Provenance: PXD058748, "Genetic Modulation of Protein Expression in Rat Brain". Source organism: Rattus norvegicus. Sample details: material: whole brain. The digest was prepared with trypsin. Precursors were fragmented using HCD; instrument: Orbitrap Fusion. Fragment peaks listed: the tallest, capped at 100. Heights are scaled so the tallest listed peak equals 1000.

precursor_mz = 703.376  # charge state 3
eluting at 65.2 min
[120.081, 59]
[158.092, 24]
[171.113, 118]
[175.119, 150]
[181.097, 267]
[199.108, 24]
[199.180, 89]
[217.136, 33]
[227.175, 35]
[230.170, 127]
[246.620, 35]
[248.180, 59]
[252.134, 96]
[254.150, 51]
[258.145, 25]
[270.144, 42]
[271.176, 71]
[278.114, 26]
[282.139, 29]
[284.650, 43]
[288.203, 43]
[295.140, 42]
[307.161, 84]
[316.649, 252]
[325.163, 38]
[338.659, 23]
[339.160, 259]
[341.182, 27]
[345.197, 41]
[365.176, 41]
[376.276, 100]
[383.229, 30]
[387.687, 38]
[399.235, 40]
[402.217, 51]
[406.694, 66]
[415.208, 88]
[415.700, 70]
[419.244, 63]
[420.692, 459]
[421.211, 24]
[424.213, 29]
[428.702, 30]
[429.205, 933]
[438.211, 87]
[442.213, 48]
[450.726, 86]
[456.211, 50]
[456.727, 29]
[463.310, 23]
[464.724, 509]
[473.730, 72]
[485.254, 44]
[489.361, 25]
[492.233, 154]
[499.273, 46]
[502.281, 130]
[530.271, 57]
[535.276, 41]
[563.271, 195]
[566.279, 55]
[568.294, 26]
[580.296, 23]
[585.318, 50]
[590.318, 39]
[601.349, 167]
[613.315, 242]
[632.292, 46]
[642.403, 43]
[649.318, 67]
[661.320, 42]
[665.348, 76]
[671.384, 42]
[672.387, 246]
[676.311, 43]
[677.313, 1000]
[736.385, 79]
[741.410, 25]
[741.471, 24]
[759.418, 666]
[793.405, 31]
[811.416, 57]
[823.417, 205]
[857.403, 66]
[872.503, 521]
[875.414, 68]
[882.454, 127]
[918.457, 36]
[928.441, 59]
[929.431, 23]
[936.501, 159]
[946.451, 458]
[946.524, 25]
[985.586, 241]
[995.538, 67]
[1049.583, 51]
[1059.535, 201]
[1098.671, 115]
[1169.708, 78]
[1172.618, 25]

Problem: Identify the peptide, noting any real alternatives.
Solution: [TMT6plex]-DM[Oxidation]ANPTALLLSAVM[Oxidation]MLR
Confidence: 98%

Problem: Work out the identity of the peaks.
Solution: 175.119 (y1) | 288.203 (y2) | 419.244 (y3) | 566.279 (y4) | 665.348 (y5) | 736.385 (y6) | 823.417 (y7) | 936.501 (y8) | 1049.583 (y9) | 345.197 (b1) | 492.233 (b2) | 563.271 (b3) | 677.313 (b4) | 875.414 (b6) | 946.451 (b7) | 1059.535 (b8) | 1172.618 (b9) | 158.092 (y1-NH3) | 271.176 (y2-NH3) | 402.217 (y3-NH3) | 502.281 (y4-CH4SO) | 601.349 (y5-CH4SO) | 672.387 (y6-CH4SO) | 759.418 (y7-CH4SO) | 872.503 (y8-CH4SO) | 985.586 (y9-CH4SO) | 1098.671 (y10-CH4SO) | 1169.708 (y11-CH4SO) | 499.273 (b3-CH4SO) | 613.315 (b4-CH4SO) | 811.416 (b6-CH4SO) | 857.403 (b6-H2O) | 882.454 (b7-CH4SO) | 928.441 (b7-H2O) | 929.431 (b7-NH3) | 995.538 (b8-CH4SO) | 535.276 (a3) | 649.318 (a4) | 918.457 (a7) | 252.134 (internal-PTA-H2O) | 258.145 (internal-SAV) | 270.144 (internal-PTA) | 383.229 (internal-PTAL) | 230.170 (intact tag)